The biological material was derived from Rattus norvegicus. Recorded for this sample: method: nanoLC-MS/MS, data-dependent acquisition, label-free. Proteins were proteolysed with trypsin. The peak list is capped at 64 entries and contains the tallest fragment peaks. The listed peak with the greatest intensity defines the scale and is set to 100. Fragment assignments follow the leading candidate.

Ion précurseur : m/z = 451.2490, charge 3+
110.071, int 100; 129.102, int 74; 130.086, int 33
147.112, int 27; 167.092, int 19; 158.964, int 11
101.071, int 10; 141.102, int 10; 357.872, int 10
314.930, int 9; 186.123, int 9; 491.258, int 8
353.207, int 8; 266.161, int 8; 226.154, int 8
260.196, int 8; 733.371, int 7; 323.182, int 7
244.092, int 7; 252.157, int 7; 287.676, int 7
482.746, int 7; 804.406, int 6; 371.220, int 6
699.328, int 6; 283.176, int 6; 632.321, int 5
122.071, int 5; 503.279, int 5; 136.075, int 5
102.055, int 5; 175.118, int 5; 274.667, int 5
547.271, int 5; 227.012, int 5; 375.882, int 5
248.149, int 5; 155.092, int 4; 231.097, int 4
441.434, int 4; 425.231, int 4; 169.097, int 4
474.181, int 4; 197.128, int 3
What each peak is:
ion	m/z
y1	147.112
y2	260.196
y4	503.279
y5	632.321
y6	733.371
y7	804.406
b2	323.182
b4++	274.667
b7++	425.231
b8++	482.746
y1-H2O	129.102
y1-NH3	130.086
a1	167.092
int. KP	226.154
int. TE	231.097
int. DQ	244.092
int. TEDQ	474.181
imm. Q	101.071
imm. E	102.055
imm. H	110.071
Likeliest peptide: (+57.02)-HKPKATEDQLK - long shot; or H(+57.02)KPKATEDQLK - long shot; or HKPK(+57.02)ATEDQLK - long shot; or HK(+57.02)PKATEDQLK - long shot